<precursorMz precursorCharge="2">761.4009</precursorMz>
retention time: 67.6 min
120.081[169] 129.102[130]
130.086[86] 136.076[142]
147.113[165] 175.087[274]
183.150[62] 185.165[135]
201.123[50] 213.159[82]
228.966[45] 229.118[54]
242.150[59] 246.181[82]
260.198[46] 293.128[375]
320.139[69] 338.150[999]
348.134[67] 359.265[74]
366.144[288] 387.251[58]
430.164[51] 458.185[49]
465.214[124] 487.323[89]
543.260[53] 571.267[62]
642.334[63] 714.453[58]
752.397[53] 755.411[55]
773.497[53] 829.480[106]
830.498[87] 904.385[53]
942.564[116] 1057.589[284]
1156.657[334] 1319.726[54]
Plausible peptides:
1. W(+15.99)YVDLDNIQIVK [0.90]
Monoisotopic mass: 1520.7875 Da
Mass error: -0.2 ppm
Explained intensity: 76%
Bond coverage: 10 of 11
Observed mass: 1520.787 Da
Residues the ladder does not order: N7-I8
Identified fragments:
ion	m/z
y_1	147.113
y_2	246.181
y_3	359.265
y_4	487.323
y_6	714.453
y_7	829.480
y_8	942.564
y_9	1057.589
y_10	1156.657
y_11	1319.726
b_2	366.144
b_3	465.214
y_1-H2O	129.102
y_1-NH3	130.086
b_2-H2O	348.134
b_7-H2O	904.385
a_1	175.087
a_2	338.150
precursor-H2O++	752.397
IV-CO internal	185.165
DL-CO internal	201.123
IV internal	213.159
DL internal	229.118
IQ internal	242.150
DLDN internal	458.185
Y immonium	136.076

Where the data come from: Recorded for this sample: organism: Metallosphaera javensis and Candidatus Micrarchaeota ARM-1; material: whole cells; treatment: co-culture with symbiont ARM-1. Digest: trypsin. Acquired on Orbitrap Exploris 480 with HCD.